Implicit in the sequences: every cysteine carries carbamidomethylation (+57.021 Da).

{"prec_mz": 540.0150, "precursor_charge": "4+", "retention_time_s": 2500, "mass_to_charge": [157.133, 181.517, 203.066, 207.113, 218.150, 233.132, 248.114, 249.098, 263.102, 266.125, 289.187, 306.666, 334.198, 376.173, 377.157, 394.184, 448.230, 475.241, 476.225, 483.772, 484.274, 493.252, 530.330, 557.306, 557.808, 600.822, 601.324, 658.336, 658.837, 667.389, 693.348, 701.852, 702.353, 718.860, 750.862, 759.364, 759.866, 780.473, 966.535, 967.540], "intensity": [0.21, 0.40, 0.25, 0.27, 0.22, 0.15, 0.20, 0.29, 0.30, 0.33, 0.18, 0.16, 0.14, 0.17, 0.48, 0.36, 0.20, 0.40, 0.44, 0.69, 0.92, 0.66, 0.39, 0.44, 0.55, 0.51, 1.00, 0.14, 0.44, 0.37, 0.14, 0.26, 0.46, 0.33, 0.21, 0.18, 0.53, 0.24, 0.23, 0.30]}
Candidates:
  QHQVFDSDSFGELHGALAAK - 99%
Chemical formula: C95H141N27O31
Theoretical neutral mass: 2156.0287 Da
Precursor error: +1.0 ppm
Matched intensity: 60%
Bond coverage: 14 of 19
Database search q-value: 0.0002
Source protein: Uncharacterized protein (CHLRE_03g212305v5, A0A2K3DZW8)
Residues: 795-814
Taxon: Chlamydomonas reinhardtii
Observed mass: 2156.031 Da
Labelled peaks: 203.066 = internal DS, 218.150 = y_2, 248.114 = b_2-H2O, 249.098 = b_2-NH3, 263.102 = internal FD, 266.125 = b_2, 289.187 = y_3, 334.198 = y_7++, 376.173 = b_3-H2O, 377.157 = b_3-NH3, 394.184 = b_3, 475.241 = b_4-H2O, 476.225 = b_4-NH3, 483.772 = y_10++, 493.252 = b_4, 530.330 = y_6, 557.306 = y_11++, 557.808 = y_11++ M+1, 600.822 = y_12++, 658.336 = y_13++, 667.389 = y_7, 701.852 = y_14++, 759.364 = y_15++, 780.473 = y_8, 966.535 = y_10

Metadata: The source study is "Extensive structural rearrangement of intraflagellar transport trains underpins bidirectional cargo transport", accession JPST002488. Sample species: Chlamydomonas reinhardtii. Recorded for this sample: strain: CC-4422 (dhc1b-3, mt+); genotype: dhc1b-3 temperature-sensitive dynein-2 heavy chain mutant; material: cilia; treatment: 34 °C for 10 hours, in situ DSSO cross-linking; medium: Tris-acetate-phosphate (TAP); extract: DSSO cross-linked peptides, size exclusion chromatography fraction; fraction: SEC C4. Protein cleavage by trypsin. Acquired on Orbitrap Eclipse.